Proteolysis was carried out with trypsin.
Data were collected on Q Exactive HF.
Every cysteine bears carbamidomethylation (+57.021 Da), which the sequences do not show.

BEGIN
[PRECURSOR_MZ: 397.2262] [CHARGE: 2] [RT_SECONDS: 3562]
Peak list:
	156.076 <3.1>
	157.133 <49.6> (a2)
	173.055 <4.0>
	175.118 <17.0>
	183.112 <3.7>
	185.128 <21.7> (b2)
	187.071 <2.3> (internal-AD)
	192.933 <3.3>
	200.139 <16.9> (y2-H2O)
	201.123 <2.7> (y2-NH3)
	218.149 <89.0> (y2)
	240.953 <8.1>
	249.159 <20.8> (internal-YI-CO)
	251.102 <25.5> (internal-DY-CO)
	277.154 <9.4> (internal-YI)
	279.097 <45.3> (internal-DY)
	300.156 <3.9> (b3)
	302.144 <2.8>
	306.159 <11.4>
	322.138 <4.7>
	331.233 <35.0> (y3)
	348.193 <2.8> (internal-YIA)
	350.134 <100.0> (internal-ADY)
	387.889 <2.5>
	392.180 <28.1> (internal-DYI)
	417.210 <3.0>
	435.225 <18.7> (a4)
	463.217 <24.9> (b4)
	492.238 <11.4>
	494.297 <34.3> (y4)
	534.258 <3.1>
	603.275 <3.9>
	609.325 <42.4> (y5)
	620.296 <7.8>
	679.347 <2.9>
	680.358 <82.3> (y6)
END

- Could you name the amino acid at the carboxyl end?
  Lysine [K].

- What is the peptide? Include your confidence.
  IADYIAK
How sure: firm

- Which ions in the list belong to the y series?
  y2, y3, y4, y5 and y6.

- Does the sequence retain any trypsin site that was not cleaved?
  Missed sites: 0.